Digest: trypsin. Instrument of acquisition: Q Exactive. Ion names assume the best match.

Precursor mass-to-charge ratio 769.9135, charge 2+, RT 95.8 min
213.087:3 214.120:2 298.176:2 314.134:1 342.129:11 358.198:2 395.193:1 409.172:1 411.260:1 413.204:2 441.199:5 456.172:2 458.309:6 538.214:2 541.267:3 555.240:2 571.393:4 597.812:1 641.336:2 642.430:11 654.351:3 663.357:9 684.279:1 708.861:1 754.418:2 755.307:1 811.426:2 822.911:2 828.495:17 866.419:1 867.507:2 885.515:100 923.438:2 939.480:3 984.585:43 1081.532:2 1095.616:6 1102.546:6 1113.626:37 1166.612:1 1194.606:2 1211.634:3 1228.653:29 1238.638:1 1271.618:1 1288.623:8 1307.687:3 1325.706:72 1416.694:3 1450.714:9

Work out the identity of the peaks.
y4 458.309, y5 571.393, y6 642.430, y8 828.495, y9 885.515, y10 984.585, y11 1113.626, y12 1228.653, y13 1325.706, y13 2+ 663.357, b2 214.120, b5 555.240, y9-H2O 867.507, y11-H2O 1095.616, y12-NH3 1211.634, y13-H2O 1307.687, y13-H2O 2+ 654.351, b4-NH3 409.172, b5-NH3 538.214, int. PD 213.087, int. PDE 342.129, int. PDEV 441.199, int. NPDE 456.172

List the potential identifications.
VNPDEVGGEALGRLL [0.99]

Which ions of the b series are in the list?
b2 and b5.